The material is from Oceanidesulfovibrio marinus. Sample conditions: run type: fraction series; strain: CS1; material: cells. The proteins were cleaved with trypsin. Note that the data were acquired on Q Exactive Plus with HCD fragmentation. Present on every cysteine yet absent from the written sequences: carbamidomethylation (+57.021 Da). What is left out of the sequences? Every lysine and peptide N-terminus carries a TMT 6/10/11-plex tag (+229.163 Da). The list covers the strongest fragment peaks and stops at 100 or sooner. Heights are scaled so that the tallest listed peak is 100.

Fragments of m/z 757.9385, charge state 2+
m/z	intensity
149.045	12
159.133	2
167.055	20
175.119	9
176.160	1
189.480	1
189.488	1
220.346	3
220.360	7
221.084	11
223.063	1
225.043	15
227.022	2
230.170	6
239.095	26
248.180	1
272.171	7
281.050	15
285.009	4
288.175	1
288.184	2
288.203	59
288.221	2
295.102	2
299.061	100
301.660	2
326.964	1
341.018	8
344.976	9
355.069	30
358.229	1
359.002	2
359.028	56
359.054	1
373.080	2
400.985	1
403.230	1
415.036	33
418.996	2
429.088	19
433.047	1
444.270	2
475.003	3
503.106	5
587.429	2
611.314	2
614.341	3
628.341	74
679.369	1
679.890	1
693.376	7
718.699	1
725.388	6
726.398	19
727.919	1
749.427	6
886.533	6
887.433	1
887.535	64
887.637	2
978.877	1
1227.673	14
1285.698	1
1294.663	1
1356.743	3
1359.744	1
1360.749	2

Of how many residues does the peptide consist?
Length: 9 residues.

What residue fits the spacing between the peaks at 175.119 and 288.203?
They sit 113.084 apart, and that matches leucine or isoleucine (L/I) (residue mass 113.084).

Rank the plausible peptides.
1. KNADPQDLR 95%

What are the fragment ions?
175.119 [y1], 230.170 [intact tag], 288.203 [y2], 403.230 [y3], 444.270 [b4++], 587.429 [b1], 611.314 [y5-NH3], 614.341 [b7++], 628.341 [y5], 749.427 [precursor-NH3++], 887.535 [b4], 1227.673 [b7]

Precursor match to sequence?
Error +0.4 ppm vs. calculated m/z 757.9382.

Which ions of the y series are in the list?
y1, y2, y3 and y5.

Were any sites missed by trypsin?
1, on the C-terminal side of K1.